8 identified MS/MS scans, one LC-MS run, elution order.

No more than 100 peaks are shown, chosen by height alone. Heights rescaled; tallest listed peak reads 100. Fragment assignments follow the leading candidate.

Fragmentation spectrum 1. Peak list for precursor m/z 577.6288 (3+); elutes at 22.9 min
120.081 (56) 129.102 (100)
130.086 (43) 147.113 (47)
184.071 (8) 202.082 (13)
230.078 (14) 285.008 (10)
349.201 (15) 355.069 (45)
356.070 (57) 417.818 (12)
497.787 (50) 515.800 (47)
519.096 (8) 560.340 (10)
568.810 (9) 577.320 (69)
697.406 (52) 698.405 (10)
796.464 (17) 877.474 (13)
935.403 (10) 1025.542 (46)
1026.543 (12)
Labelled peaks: 147.113 y1 +K, 560.340 y5, 697.406 y6 +H, 349.201 y6^2, 796.464 y7 +V, 230.078 b2 +ND, 935.403 b8, 129.102 y1-18, 130.086 y1-17, 202.082 a2, 120.081 Imm-F, 698.405 y6+i
First choice: NDSKEDVFVHQTAIK
Confidence: very likely, 90%

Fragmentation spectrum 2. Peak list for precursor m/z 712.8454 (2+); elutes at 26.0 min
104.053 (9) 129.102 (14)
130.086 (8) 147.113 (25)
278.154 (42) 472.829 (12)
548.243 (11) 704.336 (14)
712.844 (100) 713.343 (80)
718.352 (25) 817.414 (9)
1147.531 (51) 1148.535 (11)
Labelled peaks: 147.113 y1 +K, 278.154 y2 +M, 548.243 b4, 718.352 b6 +AV, 817.414 b7 +V, 1147.531 b10 +QSD, 129.102 y1-18, 130.086 y1-17, 704.336 p-17^2, 712.844 p^2, 104.053 Imm-M, 713.343 p^2+i, 1148.535 b10+i
First choice: RFEDAVVQSDMK
Confidence: very likely, 90%

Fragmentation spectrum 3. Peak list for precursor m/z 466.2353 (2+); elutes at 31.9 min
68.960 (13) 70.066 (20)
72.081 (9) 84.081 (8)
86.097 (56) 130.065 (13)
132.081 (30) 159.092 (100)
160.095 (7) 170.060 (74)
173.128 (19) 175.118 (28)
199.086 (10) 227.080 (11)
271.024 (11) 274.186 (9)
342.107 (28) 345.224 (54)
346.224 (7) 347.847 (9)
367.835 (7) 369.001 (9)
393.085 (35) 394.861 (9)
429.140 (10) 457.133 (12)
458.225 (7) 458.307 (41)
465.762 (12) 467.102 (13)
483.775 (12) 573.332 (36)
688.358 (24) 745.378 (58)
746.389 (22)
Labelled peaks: 175.118 y1 +R, 274.186 y2 +V, 345.224 y3 +A, 458.307 y4 +I, 573.332 y5 +D, 688.358 y6 +D, 745.378 y7 +G, 72.081 Imm-V, 86.097 Imm-L/I, 159.092 Imm-W, 160.095 Imm-W+i, 346.224 y3+i
First choice: WGDDIAVR
Confidence: near certain, 99%

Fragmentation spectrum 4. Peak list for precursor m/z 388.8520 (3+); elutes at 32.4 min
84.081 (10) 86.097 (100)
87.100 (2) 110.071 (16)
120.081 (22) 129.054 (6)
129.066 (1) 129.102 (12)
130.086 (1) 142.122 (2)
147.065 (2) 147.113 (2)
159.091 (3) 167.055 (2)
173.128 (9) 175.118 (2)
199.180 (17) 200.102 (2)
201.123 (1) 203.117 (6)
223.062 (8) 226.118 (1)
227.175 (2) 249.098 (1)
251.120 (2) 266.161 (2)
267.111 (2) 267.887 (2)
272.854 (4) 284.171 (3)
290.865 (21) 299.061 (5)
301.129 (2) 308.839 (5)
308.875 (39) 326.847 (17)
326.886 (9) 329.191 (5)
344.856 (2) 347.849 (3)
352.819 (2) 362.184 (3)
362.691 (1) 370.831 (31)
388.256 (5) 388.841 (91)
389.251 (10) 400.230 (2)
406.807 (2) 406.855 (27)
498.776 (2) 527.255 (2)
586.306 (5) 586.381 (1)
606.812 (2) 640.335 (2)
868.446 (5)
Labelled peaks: 175.118 y1 +R, 329.191 y3 +PG, 400.230 y4 +A, 586.306 y5 +W, 362.184 y6^2 +H, 251.120 a2, 110.071 Imm-H, 120.081 Imm-F, 159.091 Imm-W
First choice: FMYHWAPGR
Confidence: very likely, 90%

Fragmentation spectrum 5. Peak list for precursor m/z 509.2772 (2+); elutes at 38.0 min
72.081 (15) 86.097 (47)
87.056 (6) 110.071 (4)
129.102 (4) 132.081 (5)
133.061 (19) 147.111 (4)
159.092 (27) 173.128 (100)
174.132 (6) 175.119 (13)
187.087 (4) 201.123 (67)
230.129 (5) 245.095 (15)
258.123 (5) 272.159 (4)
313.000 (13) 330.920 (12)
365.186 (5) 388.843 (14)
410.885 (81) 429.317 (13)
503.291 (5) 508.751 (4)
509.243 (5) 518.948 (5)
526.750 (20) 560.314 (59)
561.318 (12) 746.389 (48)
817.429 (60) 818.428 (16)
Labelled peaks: 175.119 y1 +R, 503.291 y4 +NIT, 560.314 y5 +G, 746.389 y6 +W, 817.429 y7 +A, 201.123 b2 +SL, 272.159 b3 +A, 365.186 y6-17^2, 173.128 a2, 230.129 int AW-28, 258.123 int AW, 86.097 Imm-L/I, 87.056 Imm-N, 159.092 Imm-W, 174.132 a2+i, 561.318 y5+i, 818.428 y7+i
First choice: SLAWGNITR
Confidence: near certain, 99%

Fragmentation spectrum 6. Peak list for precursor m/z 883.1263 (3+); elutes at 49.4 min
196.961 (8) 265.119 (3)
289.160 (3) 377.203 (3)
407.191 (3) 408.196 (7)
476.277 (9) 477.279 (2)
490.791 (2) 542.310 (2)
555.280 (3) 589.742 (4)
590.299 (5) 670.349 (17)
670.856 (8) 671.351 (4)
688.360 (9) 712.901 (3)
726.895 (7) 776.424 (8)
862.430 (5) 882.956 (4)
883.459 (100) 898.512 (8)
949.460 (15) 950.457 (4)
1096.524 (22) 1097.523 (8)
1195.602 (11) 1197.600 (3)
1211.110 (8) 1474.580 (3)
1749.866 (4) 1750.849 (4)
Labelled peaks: 476.277 y4, 688.360 y6 +PD, 862.430 y8 +SS, 949.460 y9 +S, 1096.524 y10 +F, 1195.602 y11 +V, 1749.866 y16, 898.512 b8, 670.349 b12^2, 726.895 b13^2 +L, 776.424 b14^2 +V, 555.280 int PSQEL, 477.279 y4+i, 670.856 b12^2+i, 950.457 y9+i, 1097.523 y10+i
First choice: KVTSVVFHPSQELVFSSSPDSTIR
Confidence: very likely, 90%

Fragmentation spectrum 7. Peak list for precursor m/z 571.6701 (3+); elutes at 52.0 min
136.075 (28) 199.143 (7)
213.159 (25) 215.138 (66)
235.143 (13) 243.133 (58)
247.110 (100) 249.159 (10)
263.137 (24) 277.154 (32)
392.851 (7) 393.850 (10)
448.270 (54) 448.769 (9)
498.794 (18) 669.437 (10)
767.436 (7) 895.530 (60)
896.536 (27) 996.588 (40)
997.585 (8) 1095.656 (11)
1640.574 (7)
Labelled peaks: 669.437 y6, 895.530 y8 +PE, 448.270 y8^2, 996.588 y9 +T, 498.794 y9^2, 1095.656 y10 +V, 243.133 b2 +LE, 215.138 a2, 199.143 int VV, 235.143 int YV-28, 249.159 int IY-28, 263.137 int YV, 277.154 int IY, 136.075 Imm-Y, 448.769 y8^2+i, 896.536 y8+i, 997.585 y9+i
First choice: LEIYVVTPEGLRPVK
Confidence: very likely, 90%

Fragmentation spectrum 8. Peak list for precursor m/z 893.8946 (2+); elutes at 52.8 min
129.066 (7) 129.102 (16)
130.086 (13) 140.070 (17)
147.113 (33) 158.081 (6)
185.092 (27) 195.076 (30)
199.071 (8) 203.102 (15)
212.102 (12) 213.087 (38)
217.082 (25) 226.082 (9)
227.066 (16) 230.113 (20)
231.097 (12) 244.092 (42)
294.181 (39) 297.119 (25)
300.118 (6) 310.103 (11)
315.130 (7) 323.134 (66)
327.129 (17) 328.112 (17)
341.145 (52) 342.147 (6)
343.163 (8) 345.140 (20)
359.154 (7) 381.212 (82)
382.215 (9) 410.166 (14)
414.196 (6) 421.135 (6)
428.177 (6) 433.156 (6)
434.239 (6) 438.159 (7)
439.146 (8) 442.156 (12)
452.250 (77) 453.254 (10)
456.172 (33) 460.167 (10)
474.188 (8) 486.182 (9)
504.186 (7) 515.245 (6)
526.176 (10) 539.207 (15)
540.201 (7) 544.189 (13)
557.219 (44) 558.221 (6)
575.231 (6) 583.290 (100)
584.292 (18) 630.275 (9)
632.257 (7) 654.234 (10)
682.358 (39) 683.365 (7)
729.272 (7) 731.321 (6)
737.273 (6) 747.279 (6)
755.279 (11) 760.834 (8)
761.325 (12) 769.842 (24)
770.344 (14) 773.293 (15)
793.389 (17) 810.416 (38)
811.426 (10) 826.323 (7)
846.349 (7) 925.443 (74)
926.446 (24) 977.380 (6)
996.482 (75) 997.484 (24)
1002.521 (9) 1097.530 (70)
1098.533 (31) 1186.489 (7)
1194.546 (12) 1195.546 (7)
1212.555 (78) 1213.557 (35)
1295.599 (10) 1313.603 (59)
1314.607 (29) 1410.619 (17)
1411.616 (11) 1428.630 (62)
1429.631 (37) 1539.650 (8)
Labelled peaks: 147.113 y1 +K, 294.181 y2 +F, 381.212 y3 +S, 452.250 y4 +A, 583.290 y5 +M, 682.358 y6 +V, 810.416 y7 +Q, 925.443 y8 +D, 996.482 y9 +A, 1097.530 y10 +T, 1212.555 y11 +D, 1313.603 y12 +T, 1428.630 y13 +D, 231.097 b2 +ET, 359.154 b3 +Q, 575.231 b5 +DT, 129.102 y1-18, 130.086 y1-17, 434.239 y4-18, 793.389 y7-17, 1194.546 y11-18, 1295.599 y12-18, 1410.619 y13-18, 1539.650 y14-17, 769.842 y14-18^2, 213.087 b2-18, 341.145 b3-18, 456.172 b4-18, 557.219 b5-18, 773.293 b7-18, 1186.489 b11-18, 203.102 a2, 199.071 int DT-18, 212.102 int TQ-18, 217.082 int DT, 230.113 int TQ, 244.092 int QD, 315.130 int ADQ, 327.129 int TQD-18, 343.163 int DQV, 345.140 int TQD, 414.196 int ADQV, 433.156 int DTDT, 460.167 int QDTD, 342.147 b3-18+i, 382.215 y3+i, 453.254 y4+i, 558.221 b5-18+i, 584.292 y5+i, 683.365 y6+i, 770.344 y14-18^2+i, 811.426 y7+i, 926.446 y8+i, 997.484 y9+i, 1098.533 y10+i, 1195.546 y11-18+i, 1213.557 y11+i, 1314.607 y12+i, 1411.616 y13-18+i, 1429.631 y13+i
First choice: ETQDTDTADQVMASFK
Confidence: near certain, 99%

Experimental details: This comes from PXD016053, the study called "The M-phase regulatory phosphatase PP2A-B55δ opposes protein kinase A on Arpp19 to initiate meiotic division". The sample is from Xenopus laevis. The study asks which phosphatase dephosphorylates Arpp19 at serine 109 to release Xenopus oocytes from prophase arrest in response to progesterone, and identifies PP2A-B55δ. Proteomic analysis by LC-MS/MS was used in support of this work. Proteins trypsin-digested overnight, desalted on ZipTip C18; nanoLC (50 cm PepMap C18, 98 min gradient) on Q Exactive Plus, full scan 70,000 resolution, HCD Top20 data-dependent MS/MS. The protease used was trypsin. The instrument in this experiment was Q Exactive Plus.